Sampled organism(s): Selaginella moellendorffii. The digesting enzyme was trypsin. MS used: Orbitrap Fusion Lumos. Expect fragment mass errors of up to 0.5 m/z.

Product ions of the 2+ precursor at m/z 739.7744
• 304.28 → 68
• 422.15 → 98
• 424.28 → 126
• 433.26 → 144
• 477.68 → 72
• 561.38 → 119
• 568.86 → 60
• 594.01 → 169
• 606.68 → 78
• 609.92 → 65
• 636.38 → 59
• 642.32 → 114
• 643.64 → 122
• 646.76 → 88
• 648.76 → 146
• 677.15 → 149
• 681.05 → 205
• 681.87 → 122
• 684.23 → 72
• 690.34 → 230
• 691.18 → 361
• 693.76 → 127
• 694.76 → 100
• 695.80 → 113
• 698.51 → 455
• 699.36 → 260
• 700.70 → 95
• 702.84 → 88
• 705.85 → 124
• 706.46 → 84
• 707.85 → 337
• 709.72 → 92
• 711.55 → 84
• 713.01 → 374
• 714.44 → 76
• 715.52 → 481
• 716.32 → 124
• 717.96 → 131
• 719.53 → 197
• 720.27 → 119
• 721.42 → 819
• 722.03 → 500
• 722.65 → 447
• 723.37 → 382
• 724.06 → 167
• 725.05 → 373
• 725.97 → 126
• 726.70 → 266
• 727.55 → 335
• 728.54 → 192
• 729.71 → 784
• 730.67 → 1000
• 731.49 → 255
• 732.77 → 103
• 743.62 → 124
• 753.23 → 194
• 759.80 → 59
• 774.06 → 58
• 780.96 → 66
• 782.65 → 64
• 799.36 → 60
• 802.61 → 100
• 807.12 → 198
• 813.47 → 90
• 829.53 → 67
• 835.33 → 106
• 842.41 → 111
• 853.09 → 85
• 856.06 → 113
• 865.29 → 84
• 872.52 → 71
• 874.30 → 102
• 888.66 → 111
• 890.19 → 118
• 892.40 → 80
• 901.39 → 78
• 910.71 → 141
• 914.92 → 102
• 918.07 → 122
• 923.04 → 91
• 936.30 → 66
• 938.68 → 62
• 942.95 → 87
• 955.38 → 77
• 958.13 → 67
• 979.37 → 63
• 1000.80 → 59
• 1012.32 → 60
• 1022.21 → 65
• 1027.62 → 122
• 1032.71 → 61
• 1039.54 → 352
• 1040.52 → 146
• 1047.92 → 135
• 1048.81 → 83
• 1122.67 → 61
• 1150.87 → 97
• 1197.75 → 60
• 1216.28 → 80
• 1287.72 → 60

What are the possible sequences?
EYM(ox)EM(ox)DSQEER (confident)

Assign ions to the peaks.
304.28 = y2, 422.15 = b3-H2O, 433.26 = y3, 561.38 = y4, 594.01 = y9²⁺, 730.67 = precursor-H2O²⁺, 1039.54 = y8, 1040.52 = y8+i